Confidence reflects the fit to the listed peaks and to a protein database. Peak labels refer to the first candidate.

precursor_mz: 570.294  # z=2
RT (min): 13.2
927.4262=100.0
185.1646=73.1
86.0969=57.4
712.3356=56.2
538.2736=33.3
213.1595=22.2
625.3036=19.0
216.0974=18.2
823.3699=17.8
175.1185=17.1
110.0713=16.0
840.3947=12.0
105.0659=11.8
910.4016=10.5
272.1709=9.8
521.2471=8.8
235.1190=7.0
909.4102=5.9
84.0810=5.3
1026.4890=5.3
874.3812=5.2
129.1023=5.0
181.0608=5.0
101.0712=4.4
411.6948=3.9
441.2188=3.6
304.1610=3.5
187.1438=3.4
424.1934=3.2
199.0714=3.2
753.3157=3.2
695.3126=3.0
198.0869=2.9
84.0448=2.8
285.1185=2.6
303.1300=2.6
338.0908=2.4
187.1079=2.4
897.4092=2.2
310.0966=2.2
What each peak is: 175.12: y1 +R; 304.16: y2 +E; 441.22: y3 +H; 538.27: y4 +P; 625.30: y5 +S; 712.34: y6 +S; 840.39: y7 +Q; 927.43: y8 +S; 1026.49: y9 +V; 213.16: b2 +LV; 424.19: y3-NH3; 521.25: y4-NH3; 695.31: y6-NH3; 823.37: y7-NH3; 411.69: y7-H2O^2; 909.41: y8-H2O; 910.40: y8-NH3; 185.16: a2; 187.11: internal VS; 198.09: internal SQ-H2O; 216.10: internal SQ; 235.12: internal PH; 285.12: internal SQS-H2O; 303.13: internal SQS; 84.04: imm E-H2O; 86.10: imm L/I; 101.07: imm Q; 110.07: imm H
Top candidate: LVSQSSPHER, probability 99%
Mods: none; Formula: C47H78N16O17; Monoisotopic mass: 1138.5731 Da; Matched intensity: 90%; Cleavages seen: 9 of 9; Taxon: Schistosoma mansoni; Residues the ladder does not order: none

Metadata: The sample was taken from Schistosoma mansoni. Recorded for this sample: material: male posterior third (back end); time: adult, 45 days after mouse infection; sex: male. The protein sample was treated with trypsin for digestion.